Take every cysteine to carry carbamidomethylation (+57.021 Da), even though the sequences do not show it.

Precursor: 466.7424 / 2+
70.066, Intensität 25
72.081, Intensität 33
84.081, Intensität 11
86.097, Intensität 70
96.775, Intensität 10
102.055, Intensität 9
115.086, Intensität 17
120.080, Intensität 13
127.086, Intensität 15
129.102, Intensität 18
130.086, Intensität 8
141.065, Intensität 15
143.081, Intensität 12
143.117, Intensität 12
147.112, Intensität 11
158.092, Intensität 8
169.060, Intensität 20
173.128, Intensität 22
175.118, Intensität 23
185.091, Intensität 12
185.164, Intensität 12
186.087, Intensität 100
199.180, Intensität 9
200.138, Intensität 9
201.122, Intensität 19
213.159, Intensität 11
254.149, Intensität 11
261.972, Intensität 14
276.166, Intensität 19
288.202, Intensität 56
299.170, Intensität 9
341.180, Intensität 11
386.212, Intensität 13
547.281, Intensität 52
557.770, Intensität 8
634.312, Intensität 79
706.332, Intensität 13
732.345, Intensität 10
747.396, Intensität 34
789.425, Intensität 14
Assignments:
- y1 +R, 175.118
- y2 +L, 288.202
- y5 +GSD, 547.281
- y6 +S, 634.312
- y7 +L, 747.396
- b2 +AN, 186.087
- b3 +L, 299.170
- b2-NH3, 169.060
- a2, 158.092
- LS-CO internal, 173.128
- LS internal, 201.122
- immonium L/I, 86.097
Peptide matches:
1) ANLSGSDLR	high, 99%
Calculated mass: 931.4723 Da | Precursor mass error: -2.2 ppm | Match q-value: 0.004 | Peptide ends: one end was not made by the enzyme

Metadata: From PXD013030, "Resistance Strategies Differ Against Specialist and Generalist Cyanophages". Sample conditions: organism: Synechococcus; treatment: cyanophage infection. Enzyme: trypsin. Spectra were recorded on Q Exactive using HCD fragmentation.